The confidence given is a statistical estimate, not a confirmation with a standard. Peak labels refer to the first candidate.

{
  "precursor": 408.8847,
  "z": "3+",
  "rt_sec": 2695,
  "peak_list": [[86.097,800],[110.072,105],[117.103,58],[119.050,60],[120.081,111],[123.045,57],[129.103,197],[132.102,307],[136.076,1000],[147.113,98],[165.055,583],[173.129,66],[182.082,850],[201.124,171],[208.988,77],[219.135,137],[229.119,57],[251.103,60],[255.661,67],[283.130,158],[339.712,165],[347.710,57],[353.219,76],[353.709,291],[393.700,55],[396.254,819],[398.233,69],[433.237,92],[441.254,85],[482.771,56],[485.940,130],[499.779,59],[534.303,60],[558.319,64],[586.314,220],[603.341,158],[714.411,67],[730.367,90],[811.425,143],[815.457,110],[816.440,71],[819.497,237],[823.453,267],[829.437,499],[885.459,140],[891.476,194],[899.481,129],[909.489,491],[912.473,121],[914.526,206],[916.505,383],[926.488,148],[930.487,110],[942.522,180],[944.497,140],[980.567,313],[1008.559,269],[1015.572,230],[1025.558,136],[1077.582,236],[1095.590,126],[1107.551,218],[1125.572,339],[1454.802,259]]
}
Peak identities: 182.082 = y1 +Y; 283.130 = y2 +T; 1125.572 = y9; 586.314 = b5; 714.411 = b6 +K; 829.437 = b7 +D; 942.522 = b8 +L; 219.135 = b4-H2O 2+; 811.425 = b7-H2O; 1025.558 = b9-H2O; 558.319 = a5; 914.526 = a8; 86.097 = imm(L/I); 136.076 = imm(Y)
Best candidate: VQRAMKDLTY - very high
Calculated mass: 1223.6332 Da; Matched intensity: 36%; Backbone bonds with an ion: 6 of 9; Protein's organism: Homo sapiens; Observed mass: 1223.632 Da; Residues the ladder does not order: Q2-M5

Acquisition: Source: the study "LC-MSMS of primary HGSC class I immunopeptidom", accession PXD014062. organism=Homo sapiens. Tumor homogenized in CHAPS lysis buffer; MHC class I peptides immunoprecipitated with W6/32 antibody beads, dried; nano-LC C18 56-min gradient on Q Exactive HF, data-dependent top-20 MS/MS. The sample: material: ovarian tumor tissue; clinical group: high-grade serous ovarian carcinoma; extract: MHC class I immunoprecipitated peptides (W6/32). Data were acquired on peptides that had not been treated with a protease. The spectra were recorded on Q Exactive HF.